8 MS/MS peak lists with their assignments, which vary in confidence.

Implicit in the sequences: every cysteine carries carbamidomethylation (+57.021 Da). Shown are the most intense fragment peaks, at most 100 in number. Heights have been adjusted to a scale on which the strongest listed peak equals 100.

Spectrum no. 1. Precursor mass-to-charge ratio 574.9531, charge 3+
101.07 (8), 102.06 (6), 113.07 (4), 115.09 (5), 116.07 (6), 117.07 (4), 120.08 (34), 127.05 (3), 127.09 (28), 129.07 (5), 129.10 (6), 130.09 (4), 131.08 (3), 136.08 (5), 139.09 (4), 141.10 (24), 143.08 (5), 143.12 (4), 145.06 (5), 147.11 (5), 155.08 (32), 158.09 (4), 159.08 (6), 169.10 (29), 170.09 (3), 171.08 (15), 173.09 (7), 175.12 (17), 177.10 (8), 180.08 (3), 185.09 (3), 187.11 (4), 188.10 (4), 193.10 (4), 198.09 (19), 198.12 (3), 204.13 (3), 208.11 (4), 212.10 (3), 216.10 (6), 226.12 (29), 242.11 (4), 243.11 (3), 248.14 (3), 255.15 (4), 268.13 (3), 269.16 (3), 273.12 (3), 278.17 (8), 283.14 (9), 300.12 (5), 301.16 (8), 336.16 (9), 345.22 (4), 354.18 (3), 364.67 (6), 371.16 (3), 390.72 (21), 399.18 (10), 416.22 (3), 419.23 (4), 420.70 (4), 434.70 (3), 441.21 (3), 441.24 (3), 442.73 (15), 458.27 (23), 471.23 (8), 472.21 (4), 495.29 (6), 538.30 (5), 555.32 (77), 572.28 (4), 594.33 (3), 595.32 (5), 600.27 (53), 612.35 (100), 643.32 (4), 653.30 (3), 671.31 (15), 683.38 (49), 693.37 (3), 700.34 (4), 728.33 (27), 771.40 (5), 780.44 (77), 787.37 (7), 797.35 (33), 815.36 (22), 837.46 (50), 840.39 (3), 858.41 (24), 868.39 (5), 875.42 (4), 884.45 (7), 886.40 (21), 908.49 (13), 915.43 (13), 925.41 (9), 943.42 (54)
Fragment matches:
* 101.07 = AG-CO internal
* 102.06 = E immonium
* 117.07 = GS-CO internal
* 127.05 = GS-H2O internal
* 127.09 = GP-CO internal
* 129.07 = AG internal
* 131.08 = SA-CO internal
* 141.10 = PA-CO internal
* 143.08 = P[Oxidation]G-CO internal
* 145.06 = GS internal
* 155.08 = GP internal
* 158.09 = y1-NH3
* 159.08 = SA internal
* 169.10 = PA internal
* 171.08 = P[Oxidation]G internal
* 175.12 = y1
* 198.09 = AGS-H2O internal
* 216.10 = AGS internal
* 226.12 = AGP internal
* 268.13 = GPP[Oxidation] internal
* 273.12 = GSAG internal
* 278.17 = y5++
* 283.14 = GPAG internal
* 300.12 = P[Oxidation]GE internal
* 301.16 = b3
* 336.16 = b7++
* 345.22 = y3
* 364.67 = b8++
* 371.16 = P[Oxidation]GEA internal
* 390.72 = y8++
* 399.18 = b9-H2O++
* 419.23 = y9++
* 434.70 = b10-H2O++
* 441.24 = y4-NH3
* 458.27 = y4
* 471.23 = b5
* 472.21 = b11++
* 538.30 = y5-NH3
* 555.32 = y5
* 572.28 = a6
* 595.32 = y6-NH3
* 600.27 = b6
* 612.35 = y6
* 643.32 = a7
* 653.30 = b7-H2O
* 671.31 = b7
* 683.38 = y7
* 700.34 = a8
* 728.33 = b8
* 780.44 = y8
* 787.37 = a9
* 797.35 = b9-H2O
* 815.36 = b9
* 837.46 = y9
* 858.41 = a10
* 868.39 = b10-H2O
* 886.40 = b10
* 908.49 = y10
* 915.43 = a11
* 925.41 = b11-H2O
* 943.42 = b11
Top hit: RGSP[Oxidation]GEAGSAGPAGPP[Oxidation]GLR
Probability correct: 75%
Could also be: something unlisted - 25%

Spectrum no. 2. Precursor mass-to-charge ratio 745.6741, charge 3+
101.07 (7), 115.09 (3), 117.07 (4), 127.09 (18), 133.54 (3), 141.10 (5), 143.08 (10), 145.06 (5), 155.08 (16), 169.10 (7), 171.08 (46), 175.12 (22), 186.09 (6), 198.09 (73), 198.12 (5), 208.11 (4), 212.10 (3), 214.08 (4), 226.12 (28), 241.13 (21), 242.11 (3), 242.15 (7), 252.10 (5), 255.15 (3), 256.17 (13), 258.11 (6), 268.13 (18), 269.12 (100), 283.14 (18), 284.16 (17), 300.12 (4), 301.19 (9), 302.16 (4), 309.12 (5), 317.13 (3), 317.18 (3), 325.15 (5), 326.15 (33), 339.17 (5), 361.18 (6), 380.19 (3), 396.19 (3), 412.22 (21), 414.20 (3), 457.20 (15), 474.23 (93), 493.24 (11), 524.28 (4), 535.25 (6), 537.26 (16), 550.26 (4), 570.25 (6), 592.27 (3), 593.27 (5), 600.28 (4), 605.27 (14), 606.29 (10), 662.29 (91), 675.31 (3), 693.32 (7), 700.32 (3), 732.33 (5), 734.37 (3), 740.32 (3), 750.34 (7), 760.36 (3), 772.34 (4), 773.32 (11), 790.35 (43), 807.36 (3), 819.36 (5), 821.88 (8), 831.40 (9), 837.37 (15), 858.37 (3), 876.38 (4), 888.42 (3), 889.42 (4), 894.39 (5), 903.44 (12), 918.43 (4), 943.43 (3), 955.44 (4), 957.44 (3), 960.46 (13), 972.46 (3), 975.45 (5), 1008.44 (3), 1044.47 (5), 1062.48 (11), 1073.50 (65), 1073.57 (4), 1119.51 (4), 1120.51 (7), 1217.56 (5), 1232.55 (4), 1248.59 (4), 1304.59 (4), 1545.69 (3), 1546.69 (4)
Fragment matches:
* 101.07 = a2
* 175.12 = y1
* 242.11 = AGP[Oxidation] internal
* 268.13 = GPP[Oxidation] internal
* 283.14 = QGP internal
* 284.16 = P[Oxidation]GL internal
* 300.12 = P[Oxidation]GE internal
* 317.13 = QGM internal
* 325.15 = GPP[Oxidation]G internal
* 339.17 = PP[Oxidation]GA internal
* 361.18 = y3
* 396.19 = QGPP[Oxidation] internal
* 412.22 = P[Oxidation]GLQ internal
* 457.20 = y4-NH3
* 474.23 = y4
* 537.26 = y10++
* 600.28 = P[Oxidation]GLQGM internal
* 605.27 = y5
* 662.29 = y6
* 772.34 = y7-H2O
* 773.32 = y7-NH3
* 790.35 = y7
* 903.44 = y8
* 943.43 = y9-NH3
* 960.46 = y9
* 1008.44 = b12
* 1073.50 = y10
Top hit: GAAGP[Oxidation]DGPP[Oxidation]GAQGPP[Oxidation]GLQGMP[Oxidation]GER
Probability correct: 15%
Could also be: GAAGPDGP[Oxidation]P[Oxidation]GAQGPP[Oxidation]GLQGMP[Oxidation]GER - 15%; something unlisted - 70%

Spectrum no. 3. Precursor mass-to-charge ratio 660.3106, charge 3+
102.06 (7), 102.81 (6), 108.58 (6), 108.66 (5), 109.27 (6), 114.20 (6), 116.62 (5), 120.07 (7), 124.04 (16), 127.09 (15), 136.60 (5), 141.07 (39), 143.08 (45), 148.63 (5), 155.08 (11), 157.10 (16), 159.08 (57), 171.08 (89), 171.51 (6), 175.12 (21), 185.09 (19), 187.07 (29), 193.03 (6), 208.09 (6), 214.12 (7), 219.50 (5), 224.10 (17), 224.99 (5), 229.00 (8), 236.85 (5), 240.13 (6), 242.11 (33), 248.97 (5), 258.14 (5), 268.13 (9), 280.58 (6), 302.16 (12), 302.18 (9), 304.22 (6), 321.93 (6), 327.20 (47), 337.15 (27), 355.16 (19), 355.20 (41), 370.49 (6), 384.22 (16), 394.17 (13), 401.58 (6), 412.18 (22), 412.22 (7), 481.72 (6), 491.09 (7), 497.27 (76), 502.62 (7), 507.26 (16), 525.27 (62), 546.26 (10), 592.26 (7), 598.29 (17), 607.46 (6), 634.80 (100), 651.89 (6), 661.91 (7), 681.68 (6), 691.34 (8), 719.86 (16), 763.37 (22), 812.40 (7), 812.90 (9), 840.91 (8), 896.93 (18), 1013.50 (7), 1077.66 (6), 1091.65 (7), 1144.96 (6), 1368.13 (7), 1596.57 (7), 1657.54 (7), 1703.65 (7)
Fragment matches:
* 102.06 = E immonium
* 159.08 = a2
* 175.12 = y1
* 187.07 = b2
* 224.10 = GPS-H2O internal
* 240.13 = SGL-H2O internal
* 242.11 = GPS internal
* 258.14 = SGL internal
* 268.13 = P[Oxidation]GP internal
* 355.16 = P[Oxidation]GPS internal
* 355.20 = PSGL internal
* 412.18 = P[Oxidation]GPSG internal
* 525.27 = P[Oxidation]GPSGL internal
* 546.26 = y6
* 598.29 = y19+++
* 634.80 = y13++
* 691.34 = y14++
* 719.86 = y15++
* 763.37 = y16++
* 896.93 = y19++
Top hit: GEP[Oxidation]GPSGLP[Oxidation]GPP[Oxidation]GERGGP[Oxidation]GSR
Probability correct: 30%
Could also be: something unlisted - 70%

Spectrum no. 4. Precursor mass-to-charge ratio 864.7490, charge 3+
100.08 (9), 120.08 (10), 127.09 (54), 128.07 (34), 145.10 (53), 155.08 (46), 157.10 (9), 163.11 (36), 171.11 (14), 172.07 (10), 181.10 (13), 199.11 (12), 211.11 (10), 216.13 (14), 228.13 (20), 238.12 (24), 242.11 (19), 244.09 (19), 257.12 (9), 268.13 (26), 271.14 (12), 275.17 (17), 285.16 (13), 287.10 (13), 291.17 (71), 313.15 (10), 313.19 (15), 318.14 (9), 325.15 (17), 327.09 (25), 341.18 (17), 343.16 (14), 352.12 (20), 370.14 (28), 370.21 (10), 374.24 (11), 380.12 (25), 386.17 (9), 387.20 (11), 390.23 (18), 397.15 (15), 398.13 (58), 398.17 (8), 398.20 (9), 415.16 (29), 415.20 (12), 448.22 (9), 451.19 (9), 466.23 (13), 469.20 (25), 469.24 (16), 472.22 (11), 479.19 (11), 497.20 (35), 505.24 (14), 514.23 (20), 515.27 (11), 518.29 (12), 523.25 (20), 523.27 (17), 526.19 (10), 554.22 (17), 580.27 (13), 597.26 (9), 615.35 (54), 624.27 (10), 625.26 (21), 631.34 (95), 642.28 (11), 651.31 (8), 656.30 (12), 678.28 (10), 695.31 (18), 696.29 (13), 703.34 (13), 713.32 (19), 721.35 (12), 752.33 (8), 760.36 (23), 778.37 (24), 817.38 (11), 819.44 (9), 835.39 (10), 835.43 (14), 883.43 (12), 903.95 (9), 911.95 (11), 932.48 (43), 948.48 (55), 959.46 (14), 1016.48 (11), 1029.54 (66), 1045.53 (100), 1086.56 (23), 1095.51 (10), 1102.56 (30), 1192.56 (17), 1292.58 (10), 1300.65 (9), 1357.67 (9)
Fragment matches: -
Top hit: unassigned

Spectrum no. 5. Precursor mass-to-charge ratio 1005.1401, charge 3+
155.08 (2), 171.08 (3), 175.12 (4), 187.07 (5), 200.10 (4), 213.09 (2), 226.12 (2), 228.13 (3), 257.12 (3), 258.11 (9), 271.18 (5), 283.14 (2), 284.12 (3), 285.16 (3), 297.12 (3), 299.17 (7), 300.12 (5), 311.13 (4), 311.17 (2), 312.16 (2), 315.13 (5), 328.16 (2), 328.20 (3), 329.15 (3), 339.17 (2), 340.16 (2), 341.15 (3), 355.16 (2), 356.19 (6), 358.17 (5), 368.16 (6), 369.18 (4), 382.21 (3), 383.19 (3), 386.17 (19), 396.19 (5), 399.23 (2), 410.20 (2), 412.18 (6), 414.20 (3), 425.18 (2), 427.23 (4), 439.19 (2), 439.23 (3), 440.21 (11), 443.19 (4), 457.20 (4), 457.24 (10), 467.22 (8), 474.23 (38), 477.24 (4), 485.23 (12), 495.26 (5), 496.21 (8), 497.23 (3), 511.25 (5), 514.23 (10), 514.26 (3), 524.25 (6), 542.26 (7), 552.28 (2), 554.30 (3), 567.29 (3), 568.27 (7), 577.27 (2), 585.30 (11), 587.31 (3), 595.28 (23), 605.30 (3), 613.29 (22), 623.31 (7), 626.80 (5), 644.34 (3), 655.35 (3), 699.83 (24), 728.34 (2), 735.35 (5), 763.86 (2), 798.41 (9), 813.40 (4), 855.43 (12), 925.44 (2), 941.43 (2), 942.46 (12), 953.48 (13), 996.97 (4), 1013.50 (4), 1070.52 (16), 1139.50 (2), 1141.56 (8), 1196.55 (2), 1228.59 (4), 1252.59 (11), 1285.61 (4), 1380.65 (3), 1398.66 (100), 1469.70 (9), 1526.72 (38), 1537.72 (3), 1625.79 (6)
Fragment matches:
* 155.08 = b2
* 175.12 = y1
* 396.19 = b5
* 477.24 = y10++
* 495.26 = b6
* 552.28 = b7
* 554.30 = y6
* 605.30 = b8-H2O
* 623.31 = b8
* 626.80 = y13++
* 655.35 = y7
* 953.48 = y10
* 1252.59 = y13
* 1469.70 = y32-H2O++
Top hit: GPP[Oxidation]GAVGAP[Oxidation]GPQGFQGPAGEP[Oxidation]GEP[Oxidation]GQTGPAGPR
Probability correct: 30%
Could also be: something unlisted - 70%

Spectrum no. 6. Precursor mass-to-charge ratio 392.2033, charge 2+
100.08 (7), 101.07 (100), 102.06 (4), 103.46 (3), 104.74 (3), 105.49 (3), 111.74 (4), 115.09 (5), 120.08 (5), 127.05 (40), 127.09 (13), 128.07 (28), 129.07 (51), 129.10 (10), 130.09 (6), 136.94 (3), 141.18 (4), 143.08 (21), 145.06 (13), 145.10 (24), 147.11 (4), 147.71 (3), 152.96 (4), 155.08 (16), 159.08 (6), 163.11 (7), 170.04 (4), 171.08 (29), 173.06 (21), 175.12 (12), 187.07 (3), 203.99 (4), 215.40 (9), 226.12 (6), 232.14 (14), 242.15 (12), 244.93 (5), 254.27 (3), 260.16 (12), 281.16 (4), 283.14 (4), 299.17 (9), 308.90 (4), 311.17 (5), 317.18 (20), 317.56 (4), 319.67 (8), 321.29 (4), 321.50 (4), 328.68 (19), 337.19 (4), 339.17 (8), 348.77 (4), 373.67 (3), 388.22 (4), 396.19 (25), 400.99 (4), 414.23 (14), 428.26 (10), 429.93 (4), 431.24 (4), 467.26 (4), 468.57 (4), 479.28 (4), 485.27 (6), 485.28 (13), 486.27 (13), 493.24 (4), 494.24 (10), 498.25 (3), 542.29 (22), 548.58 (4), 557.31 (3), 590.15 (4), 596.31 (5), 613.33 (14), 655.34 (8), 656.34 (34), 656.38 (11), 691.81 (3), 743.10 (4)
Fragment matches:
* 101.07 = a2
* 129.07 = b2
* 129.10 = y1-H2O
* 130.09 = y1-NH3
* 147.11 = y1
* 226.12 = GPA internal
* 242.15 = y2-H2O
* 260.16 = y2
* 283.14 = GPAG internal
* 299.17 = y3-H2O
* 317.18 = y3
* 339.17 = AP[Oxidation]GP internal
* 388.22 = y4
* 396.19 = b5
* 485.27 = y5
* 542.29 = y6
* 655.34 = y7
Top hit: GAP[Oxidation]GPAGP[Oxidation]K
Probability correct: 75%
Could also be: something unlisted - 25%

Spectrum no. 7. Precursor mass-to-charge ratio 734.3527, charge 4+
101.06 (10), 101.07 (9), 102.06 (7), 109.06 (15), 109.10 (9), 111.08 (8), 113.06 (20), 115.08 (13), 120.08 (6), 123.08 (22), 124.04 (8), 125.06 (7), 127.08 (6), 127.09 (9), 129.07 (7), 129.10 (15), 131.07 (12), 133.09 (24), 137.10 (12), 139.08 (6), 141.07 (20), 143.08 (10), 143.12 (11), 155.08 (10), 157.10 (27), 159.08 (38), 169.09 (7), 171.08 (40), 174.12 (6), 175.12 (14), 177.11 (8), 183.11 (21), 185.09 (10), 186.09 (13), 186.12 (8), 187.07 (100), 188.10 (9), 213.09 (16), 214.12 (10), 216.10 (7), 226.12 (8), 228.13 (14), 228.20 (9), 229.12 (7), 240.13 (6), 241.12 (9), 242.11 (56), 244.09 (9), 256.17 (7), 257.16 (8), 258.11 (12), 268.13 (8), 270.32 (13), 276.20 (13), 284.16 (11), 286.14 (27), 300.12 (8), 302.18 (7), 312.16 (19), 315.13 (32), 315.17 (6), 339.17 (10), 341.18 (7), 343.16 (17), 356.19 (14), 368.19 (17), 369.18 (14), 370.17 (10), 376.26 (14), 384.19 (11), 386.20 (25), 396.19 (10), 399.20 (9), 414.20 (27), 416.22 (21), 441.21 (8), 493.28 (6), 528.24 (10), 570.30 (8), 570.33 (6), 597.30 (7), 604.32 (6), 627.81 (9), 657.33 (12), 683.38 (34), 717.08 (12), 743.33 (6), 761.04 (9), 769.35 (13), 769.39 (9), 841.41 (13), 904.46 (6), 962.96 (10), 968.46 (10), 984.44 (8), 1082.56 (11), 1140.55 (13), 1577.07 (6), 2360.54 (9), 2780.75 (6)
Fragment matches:
* 102.06 = E immonium
* 159.08 = a2
* 175.12 = y1
* 187.07 = b2
* 216.10 = SGA internal
* 228.13 = VGA internal
* 242.11 = GAP[Oxidation] internal
* 268.13 = b3-H2O
* 284.16 = GIP[Oxidation] internal
* 286.14 = b3
* 300.12 = P[Oxidation]GE internal
* 315.17 = a4
* 341.18 = VGAP[Oxidation] internal
* 343.16 = b4
* 356.19 = P[Oxidation]GGK internal
* 369.18 = PP[Oxidation]GT internal
* 386.20 = a5
* 396.19 = b5-H2O
* 399.20 = y4-NH3
* 414.20 = b5
* 416.22 = y4
* 528.24 = P[Oxidation]GGKGD internal
* 769.39 = y16++
* 962.96 = y21++
* 1082.56 = y12
* 1140.55 = y25++
Top hit: GEVGAP[Oxidation]GAP[Oxidation]GGKGDSGAP[Oxidation]GERGPP[Oxidation]GTAGIP[Oxidation]GAR
Probability correct: 35%
Could also be: something unlisted - 65%

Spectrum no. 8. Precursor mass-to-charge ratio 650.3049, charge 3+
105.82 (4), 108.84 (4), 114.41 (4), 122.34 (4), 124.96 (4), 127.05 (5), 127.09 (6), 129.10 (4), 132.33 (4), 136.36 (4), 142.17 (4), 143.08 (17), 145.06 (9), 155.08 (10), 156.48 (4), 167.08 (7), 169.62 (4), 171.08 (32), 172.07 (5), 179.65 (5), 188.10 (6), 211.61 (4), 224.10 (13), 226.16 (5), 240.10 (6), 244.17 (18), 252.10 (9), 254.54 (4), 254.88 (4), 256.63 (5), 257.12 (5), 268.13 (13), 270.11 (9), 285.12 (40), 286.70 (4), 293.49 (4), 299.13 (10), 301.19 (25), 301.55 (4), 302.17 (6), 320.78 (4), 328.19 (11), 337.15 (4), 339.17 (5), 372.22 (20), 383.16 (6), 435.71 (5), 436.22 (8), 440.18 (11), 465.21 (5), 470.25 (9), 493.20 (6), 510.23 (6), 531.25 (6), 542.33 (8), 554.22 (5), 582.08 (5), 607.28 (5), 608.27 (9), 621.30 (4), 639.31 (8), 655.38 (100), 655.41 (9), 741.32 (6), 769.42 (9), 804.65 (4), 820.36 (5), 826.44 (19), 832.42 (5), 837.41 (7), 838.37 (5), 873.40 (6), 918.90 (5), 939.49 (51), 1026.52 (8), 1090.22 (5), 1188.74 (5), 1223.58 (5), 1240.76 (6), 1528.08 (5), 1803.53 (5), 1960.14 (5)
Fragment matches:
* 127.09 = GP-CO internal
* 129.10 = y1-H2O
* 143.08 = P[Oxidation]G-CO internal
* 145.06 = a2
* 155.08 = GP internal
* 171.08 = P[Oxidation]G internal
* 172.07 = GN internal
* 226.16 = y2-H2O
* 244.17 = y2
* 252.10 = b3-H2O
* 268.13 = GPP[Oxidation] internal
* 270.11 = b3
* 285.12 = P[Oxidation]GN internal
* 301.19 = y3
* 328.19 = y7++
* 339.17 = P[Oxidation]GPA internal
* 372.22 = y4
* 383.16 = b4
* 436.22 = PP[Oxidation]GPA internal
* 440.18 = b5
* 470.25 = y10++
* 510.23 = P[Oxidation]GPAGN internal
* 542.33 = y6
* 608.27 = b7
* 655.38 = y7
* 769.42 = y8
* 826.44 = y9
* 939.49 = y10
* 1026.52 = y11
Top hit: DGPP[Oxidation]GPAGNSGSP[Oxidation]GNP[Oxidation]GIAGPK
Probability correct: 75%
Could also be: something unlisted - 25%

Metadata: Organisms in this study: Homo sapiens and Mus musculus. The study characterizes the extracellular matrix composition of proliferative versus dormant head and neck squamous cell carcinoma (HEp3) xenografts to identify ECM niche components that instruct tumor cell dormancy. Tumors were decellularized to enrich insoluble ECM proteins, which were analysed by label-free proteomics. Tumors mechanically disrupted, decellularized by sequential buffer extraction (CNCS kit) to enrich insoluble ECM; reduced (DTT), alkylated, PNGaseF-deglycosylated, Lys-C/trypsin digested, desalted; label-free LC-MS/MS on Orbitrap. Protease used: trypsin. The measurements were made on LTQ Orbitrap Velos.